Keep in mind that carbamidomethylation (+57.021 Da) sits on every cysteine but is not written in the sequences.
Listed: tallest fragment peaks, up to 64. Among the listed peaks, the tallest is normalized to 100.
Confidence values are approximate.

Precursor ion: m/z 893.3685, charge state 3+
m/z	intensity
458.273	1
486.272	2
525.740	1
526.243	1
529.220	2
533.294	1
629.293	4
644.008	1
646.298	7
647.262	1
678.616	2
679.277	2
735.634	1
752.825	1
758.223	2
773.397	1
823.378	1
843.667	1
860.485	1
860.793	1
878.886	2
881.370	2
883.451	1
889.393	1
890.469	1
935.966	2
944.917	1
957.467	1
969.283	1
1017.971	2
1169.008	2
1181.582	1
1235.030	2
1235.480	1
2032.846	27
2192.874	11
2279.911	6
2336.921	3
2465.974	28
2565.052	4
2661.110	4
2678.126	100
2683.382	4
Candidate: LVEGSCPFEGCNYDSARGDQCEK, 0.90
Matched intensity: 79%
Bond coverage: 8 of 22
Neutral mass: 2677.084 Da
Order not shown by the fragments: P7-D14, S15-G18, D19-K23
Identified fragments: [(679.277, "y5"), (525.740, "y9^2+"), (2032.846, "y17"), (2192.874, "y18"), (2279.911, "y19"), (2336.921, "y20"), (2465.974, "y21"), (2565.052, "y22"), (486.272, "b5"), (646.298, "b6"), (2678.126, "parent"), (526.243, "y9^2+ 13C")]

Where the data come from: The sample is from Arabidopsis thaliana. Sample conditions: material: seedlings; time: 10 days; extract: anti-GFP immunoprecipitation. Proteins were proteolysed with trypsin. Precursors were fragmented using CID; instrument: timsTOF Pro.